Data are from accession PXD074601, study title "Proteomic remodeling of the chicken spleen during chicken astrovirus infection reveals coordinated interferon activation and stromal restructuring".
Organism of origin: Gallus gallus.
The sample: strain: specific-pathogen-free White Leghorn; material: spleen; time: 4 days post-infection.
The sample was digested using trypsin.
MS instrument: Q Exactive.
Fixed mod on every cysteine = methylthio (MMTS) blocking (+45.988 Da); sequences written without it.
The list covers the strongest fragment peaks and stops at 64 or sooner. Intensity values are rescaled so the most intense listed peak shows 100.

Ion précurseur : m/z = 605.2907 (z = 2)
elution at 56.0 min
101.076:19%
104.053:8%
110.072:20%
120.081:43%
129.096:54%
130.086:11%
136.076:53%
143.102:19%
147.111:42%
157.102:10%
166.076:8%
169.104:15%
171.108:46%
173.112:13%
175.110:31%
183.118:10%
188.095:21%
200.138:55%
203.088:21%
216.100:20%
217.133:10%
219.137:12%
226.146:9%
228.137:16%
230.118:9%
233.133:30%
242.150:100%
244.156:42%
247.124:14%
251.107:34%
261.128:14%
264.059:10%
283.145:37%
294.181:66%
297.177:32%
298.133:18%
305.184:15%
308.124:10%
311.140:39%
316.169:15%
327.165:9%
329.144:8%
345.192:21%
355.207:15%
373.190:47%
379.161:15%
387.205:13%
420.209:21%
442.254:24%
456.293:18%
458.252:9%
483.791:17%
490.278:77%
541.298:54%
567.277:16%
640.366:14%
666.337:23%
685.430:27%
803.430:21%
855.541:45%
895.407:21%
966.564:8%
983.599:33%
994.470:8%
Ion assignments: immonium F at 120.081, y1-17 at 130.086, y1 at 147.111, b2 at 216.100, b3-17 at 298.133, y3 at 305.184, y4 at 420.209, y5 at 567.277, y6 at 666.337, y8 at 895.407, y9 at 994.470
Leading candidate: NTVNDVFN[Deamidated]GTK (90%)
Mods: deamidation on N8
Formula: C51H80N14O20
Precursor mass error: -0.4 ppm
Taxon: Gallus gallus
Measured neutral mass: 1208.567 Da
Order not shown by the fragments: N1-T2, N4-D5, G9-T10